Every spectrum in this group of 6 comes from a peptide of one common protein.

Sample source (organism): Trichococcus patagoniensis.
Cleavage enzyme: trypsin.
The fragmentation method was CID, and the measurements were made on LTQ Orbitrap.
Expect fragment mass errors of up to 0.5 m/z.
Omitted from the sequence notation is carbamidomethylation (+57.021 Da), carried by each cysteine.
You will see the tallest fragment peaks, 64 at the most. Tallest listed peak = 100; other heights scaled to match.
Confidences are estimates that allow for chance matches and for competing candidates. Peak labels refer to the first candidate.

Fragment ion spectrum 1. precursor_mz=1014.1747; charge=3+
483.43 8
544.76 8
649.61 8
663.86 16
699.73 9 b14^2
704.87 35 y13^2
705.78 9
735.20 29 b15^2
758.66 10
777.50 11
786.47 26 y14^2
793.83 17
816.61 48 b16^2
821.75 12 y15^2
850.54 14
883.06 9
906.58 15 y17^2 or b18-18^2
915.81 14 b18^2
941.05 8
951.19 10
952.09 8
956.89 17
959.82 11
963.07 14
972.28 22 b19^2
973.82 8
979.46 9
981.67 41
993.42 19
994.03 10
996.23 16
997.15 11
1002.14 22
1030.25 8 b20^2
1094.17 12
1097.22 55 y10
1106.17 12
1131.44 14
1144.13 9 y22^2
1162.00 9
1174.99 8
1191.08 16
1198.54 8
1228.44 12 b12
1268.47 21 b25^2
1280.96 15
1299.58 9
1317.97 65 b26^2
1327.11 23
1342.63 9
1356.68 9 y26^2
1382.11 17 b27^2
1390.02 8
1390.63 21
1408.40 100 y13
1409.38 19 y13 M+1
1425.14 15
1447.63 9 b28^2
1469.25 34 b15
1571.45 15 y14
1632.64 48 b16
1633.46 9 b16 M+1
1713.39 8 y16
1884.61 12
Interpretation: NDVIKALGDNMGVAAYPTIDFGSGEVQMK (0.99)

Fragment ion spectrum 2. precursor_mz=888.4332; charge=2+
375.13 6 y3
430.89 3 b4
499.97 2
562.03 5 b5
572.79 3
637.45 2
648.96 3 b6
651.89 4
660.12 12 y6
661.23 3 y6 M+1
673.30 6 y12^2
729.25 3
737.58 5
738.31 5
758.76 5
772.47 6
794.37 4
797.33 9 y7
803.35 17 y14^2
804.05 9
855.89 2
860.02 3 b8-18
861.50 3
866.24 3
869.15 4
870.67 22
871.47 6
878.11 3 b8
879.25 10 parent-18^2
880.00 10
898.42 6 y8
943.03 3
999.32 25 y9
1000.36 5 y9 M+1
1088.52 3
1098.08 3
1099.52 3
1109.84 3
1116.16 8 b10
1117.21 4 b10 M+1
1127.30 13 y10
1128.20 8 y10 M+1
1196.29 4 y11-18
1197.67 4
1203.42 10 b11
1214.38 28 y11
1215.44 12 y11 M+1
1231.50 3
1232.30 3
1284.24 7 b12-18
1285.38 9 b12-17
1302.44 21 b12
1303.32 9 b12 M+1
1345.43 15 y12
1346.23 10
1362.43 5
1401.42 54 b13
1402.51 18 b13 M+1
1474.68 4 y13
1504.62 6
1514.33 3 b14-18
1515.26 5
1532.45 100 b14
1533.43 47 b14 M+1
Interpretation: AVMEMSQTTHSVVMPK (0.99)

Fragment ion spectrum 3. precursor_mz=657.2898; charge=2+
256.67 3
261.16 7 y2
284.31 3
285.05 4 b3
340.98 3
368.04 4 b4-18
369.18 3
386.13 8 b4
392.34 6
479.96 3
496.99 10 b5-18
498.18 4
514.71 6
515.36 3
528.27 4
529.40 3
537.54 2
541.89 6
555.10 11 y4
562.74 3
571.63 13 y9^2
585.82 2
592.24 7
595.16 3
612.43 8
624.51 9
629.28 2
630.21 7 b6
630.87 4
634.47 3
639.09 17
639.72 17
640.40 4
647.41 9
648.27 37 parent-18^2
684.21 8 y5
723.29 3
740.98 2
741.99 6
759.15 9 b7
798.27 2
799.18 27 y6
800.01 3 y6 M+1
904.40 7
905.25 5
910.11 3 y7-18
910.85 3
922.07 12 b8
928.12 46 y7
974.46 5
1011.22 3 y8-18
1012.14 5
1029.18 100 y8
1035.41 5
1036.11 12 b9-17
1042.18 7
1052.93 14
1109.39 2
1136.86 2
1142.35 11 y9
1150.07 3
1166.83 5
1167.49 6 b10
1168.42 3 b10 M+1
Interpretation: GNITEDEYMNK (0.99)

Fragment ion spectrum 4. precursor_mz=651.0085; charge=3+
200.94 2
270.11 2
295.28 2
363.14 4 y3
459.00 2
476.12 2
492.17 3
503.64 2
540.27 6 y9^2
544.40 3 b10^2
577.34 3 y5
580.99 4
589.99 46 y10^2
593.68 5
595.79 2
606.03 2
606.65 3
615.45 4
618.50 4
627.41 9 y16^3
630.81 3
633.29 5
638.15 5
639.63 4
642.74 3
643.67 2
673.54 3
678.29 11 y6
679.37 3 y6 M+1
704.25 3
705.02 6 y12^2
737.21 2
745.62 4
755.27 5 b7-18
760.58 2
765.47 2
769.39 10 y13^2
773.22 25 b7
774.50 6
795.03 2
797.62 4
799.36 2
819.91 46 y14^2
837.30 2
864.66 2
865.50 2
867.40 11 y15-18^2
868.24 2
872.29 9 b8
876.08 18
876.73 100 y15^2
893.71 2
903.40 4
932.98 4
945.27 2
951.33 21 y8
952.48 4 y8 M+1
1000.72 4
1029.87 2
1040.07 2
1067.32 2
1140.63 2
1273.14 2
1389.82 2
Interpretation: AKLTEDDVKSWTTLSEK (0.99)

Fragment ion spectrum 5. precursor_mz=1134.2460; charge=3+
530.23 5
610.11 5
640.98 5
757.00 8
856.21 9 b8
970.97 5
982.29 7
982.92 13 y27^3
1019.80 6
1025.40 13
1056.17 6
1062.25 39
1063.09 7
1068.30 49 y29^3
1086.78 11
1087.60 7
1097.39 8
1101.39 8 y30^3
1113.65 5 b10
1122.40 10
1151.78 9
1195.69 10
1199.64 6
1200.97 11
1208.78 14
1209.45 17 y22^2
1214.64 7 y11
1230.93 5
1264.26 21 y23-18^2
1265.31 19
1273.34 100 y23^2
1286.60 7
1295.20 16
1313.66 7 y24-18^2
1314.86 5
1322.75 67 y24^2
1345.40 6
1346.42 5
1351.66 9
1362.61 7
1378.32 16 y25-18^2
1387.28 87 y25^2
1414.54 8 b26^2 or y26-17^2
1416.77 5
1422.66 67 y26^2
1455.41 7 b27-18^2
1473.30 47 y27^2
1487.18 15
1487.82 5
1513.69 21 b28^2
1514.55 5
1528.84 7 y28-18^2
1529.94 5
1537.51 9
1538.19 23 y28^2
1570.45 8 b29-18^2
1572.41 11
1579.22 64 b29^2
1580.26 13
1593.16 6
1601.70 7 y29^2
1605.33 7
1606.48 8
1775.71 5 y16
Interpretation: VVQETAEVQEDVVAKAVMEMSQTTHSVVMPK (0.99)

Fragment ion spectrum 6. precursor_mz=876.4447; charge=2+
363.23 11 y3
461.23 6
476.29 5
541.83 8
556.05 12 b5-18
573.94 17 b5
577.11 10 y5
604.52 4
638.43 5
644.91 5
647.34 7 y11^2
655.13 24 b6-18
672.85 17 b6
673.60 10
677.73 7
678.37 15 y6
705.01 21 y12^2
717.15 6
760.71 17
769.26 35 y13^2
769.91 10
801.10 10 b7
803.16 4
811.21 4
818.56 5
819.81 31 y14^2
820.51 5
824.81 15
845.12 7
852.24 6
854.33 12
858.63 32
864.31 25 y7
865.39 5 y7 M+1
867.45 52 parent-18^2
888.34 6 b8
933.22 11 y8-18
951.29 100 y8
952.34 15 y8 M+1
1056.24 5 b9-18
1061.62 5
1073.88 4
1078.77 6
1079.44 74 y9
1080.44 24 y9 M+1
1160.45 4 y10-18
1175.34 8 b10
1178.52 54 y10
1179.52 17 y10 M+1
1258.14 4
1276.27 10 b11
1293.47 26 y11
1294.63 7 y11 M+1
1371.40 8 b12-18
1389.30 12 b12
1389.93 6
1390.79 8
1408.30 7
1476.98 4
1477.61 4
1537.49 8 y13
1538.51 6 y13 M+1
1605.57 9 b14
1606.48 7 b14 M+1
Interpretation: LTEDDVKSWTTLSEK (0.99)

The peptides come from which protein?
Carbohydrate ABC transporter substrate-binding protein (CUT1 family) (C8U37_104100, A0A2T5INT0).

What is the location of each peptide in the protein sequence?
AKLTEDDVKSWTTLSEK (164-180), LTEDDVKSWTTLSEK (166-180), NDVIKALGDNMGVAAYPTIDFGSGEVQMK (268-296), VVQETAEVQEDVVAKAVMEMSQTTHSVVMPK (344-374), AVMEMSQTTHSVVMPK (359-374), GNITEDEYMNK (395-405).

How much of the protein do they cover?
Residues covered: 88; residues in the protein: 424; coverage: 21%.